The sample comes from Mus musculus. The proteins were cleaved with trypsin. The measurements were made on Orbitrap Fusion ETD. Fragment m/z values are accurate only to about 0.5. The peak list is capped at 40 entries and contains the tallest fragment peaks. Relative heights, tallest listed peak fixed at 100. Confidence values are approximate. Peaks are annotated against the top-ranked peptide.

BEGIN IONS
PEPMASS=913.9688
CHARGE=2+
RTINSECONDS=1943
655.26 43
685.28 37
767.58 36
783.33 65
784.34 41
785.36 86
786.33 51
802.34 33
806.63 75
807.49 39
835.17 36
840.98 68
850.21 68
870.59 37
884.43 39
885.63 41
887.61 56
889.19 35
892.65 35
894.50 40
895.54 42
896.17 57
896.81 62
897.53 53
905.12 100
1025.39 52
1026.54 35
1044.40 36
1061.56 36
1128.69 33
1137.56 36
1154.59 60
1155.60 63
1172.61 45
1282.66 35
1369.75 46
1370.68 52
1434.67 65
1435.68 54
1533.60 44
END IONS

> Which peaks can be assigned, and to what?
m/z 655.26: y5
m/z 685.28: y11 2+
m/z 783.33: y6
m/z 784.34: y6 iso1
m/z 802.34: b7
m/z 806.63: y13 2+
m/z 870.59: y14 2+
m/z 905.12: p-H2O 2+
m/z 1025.39: y8
m/z 1026.54: y8 iso1
m/z 1044.40: b9
m/z 1154.59: y9
m/z 1172.61: b10
m/z 1282.66: y10
m/z 1369.75: y11
m/z 1434.67: b12
m/z 1435.68: b12 iso1
m/z 1533.60: b13

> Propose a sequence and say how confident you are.
SQLESKENQKFDVFK - secure, 99%

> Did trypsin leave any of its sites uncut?
The number of missed sites is 2: after K6 and K10.

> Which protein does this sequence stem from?
Cystatin-B (Cstb, Q62426), residues 25 to 39.

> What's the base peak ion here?
m/z 905.12 represents p-H2O 2+, namely the whole peptide after loss of water.